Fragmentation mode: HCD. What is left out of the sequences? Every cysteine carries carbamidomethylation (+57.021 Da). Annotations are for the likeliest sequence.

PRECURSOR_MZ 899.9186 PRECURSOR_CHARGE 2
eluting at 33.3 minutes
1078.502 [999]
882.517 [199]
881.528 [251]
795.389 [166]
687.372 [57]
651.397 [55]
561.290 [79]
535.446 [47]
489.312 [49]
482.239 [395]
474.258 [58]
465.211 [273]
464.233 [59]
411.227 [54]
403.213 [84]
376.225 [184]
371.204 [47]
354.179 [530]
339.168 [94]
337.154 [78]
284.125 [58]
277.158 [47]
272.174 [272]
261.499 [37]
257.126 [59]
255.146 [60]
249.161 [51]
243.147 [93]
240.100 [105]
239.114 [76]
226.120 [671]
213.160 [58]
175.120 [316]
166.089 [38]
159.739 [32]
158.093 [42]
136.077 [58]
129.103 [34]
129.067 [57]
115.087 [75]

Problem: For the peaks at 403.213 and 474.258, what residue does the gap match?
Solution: Delta = 71.045; match: alanine (A) (residue mass 71.037).

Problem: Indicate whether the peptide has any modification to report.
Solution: Yes, the following: cyclisation to pyroglutamate on the N-terminus.

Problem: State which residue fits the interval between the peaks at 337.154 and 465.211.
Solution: Gap: 128.057 | Match: glutamine (Q) | Residue mass: 128.059

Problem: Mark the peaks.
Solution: 1078.50 [y10+], 226.12 [int. QP], 354.18 [int. QPQ], 482.24 [int. QPQQ], 175.12 [y1+], 465.21 [b4+], 272.17 [y2+], 795.39 [y7+], 240.10 [b2+], 403.21 [y3+], 561.29 [y5+], 337.15 [b3+], 255.15 [y2-NH3+], 257.13 [int. QQ], 474.26 [y4+], 136.08 [imm(Y)], 284.13 [int. PGE], 158.09 [y1-NH3+]

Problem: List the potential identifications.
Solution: [Gln->pyro-Glu]-QQPQQQPGEAYSAMPR
Certainty: 0.99
Other contenders: none close

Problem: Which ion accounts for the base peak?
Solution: That peak, m/z 1078.502, is y10+: the last 10 residues (PGEAYSAMPR), charge 1+.

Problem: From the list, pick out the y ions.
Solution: y1, y2, y3, y4, y5, y7 and y10.